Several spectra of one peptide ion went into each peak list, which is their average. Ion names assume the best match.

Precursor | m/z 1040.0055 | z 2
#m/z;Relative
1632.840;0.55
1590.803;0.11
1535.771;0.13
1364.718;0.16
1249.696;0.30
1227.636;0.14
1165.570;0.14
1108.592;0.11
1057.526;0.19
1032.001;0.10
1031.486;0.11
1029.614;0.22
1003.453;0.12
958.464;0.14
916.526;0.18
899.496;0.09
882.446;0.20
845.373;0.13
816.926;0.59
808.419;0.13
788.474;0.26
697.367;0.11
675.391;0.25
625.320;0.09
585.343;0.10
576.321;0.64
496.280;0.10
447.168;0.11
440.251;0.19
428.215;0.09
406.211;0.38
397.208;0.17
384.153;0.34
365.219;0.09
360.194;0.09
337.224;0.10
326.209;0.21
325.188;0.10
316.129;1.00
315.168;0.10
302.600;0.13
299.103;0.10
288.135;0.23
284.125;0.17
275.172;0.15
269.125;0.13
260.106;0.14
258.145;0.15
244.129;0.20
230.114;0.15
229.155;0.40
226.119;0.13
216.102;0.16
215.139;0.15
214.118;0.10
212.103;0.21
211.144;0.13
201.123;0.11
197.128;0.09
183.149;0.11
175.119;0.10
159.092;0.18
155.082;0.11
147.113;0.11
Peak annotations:
147.113	y1 +K
275.172	y2 +Q
406.211	y3 +M
576.321	y5 +GI
675.391	y6 +V
788.474	y7 +L
916.526	y8 +Q
1029.614	y9 +L
1249.696	y11 +GY
1364.718	y12 +D
1632.840	y15 +PGN
816.926	y15^2
882.446	y16^2 +M
316.129	b2 +WE
447.168	b3 +M
258.145	y2-NH3
899.496	y8-NH3
808.419	y15-NH3^2
288.135	a2
1031.486	prec-NH3^2
155.082	internal PG
260.106	internal MQ
269.125	internal PGN
384.153	internal PGND
159.092	imm. W
1032.001	prec-NH3^2 iso1
Proposed peptide: WEMPGNDGYLQLVGIMQK
Match probability: 99%
Next best: -
PTMs: none | Elemental formula: C93H143N23O27S2 | Intensity explained: 57% | Bond coverage: 12 of 17 | Protein's organism: Escherichia coli | Residues whose order the peaks leave open: W1-E2, P4-N6, G8-Y9, G14-I15

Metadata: The sample was taken from Escherichia coli. Fragmentation method: HCD.